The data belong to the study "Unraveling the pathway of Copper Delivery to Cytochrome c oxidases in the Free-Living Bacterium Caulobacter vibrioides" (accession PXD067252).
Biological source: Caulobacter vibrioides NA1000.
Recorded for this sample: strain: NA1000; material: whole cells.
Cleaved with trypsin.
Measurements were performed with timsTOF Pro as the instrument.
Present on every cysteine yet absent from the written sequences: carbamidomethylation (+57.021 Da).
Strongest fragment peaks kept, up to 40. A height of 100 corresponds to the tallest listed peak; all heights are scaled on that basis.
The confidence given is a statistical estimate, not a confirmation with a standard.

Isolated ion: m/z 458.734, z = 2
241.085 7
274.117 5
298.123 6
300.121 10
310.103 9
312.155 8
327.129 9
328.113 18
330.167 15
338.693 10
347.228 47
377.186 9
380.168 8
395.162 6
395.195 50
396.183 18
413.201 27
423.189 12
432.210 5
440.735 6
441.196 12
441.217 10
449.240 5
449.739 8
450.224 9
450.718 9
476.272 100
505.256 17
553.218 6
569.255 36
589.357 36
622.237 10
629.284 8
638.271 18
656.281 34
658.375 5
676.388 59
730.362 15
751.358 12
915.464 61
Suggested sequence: (pyro)-QESIESLK
ID confidence: very high, 99%
Could also be: none in contention
PTMs: cyclisation to pyroglutamate on the N-terminus
Formula: C39H65N9O16
Explained intensity: 52%
Bonds covered: 4 of 7
Protein: Large ribosomal subunit protein uL10 (rplJ, B8GZW1)
Location: 7-14
Order taken from the database: Q1-E2, S6-K8
Peak annotations:
241.085 7 b2
274.117 5 ?
298.123 6 ?
300.121 10 a3
310.103 9 b3-18
312.155 8 internal ESI-18
327.129 9 ?
328.113 18 b3
330.167 15 internal ESI
338.693 10 y6^2+
347.228 47 y3
377.186 9 ?
380.168 8 ?
395.162 6 ?
395.195 50 ?
396.183 18 ?
413.201 27 a4
423.189 12 b4-18
432.210 5 ?
440.735 6 ?
441.196 12 b4
441.217 10 ?
449.240 5 ?
449.739 8 ?
450.224 9 precursor-17^2+
450.718 9 ?
476.272 100 y4
505.256 17 ?
553.218 6 b5-17
569.255 36 ?
589.357 36 y5
622.237 10 ?
629.284 8 ?
638.271 18 ?
656.281 34 ?
658.375 5 y6-18
676.388 59 y6
730.362 15 ?
751.358 12 ?
915.464 61 ?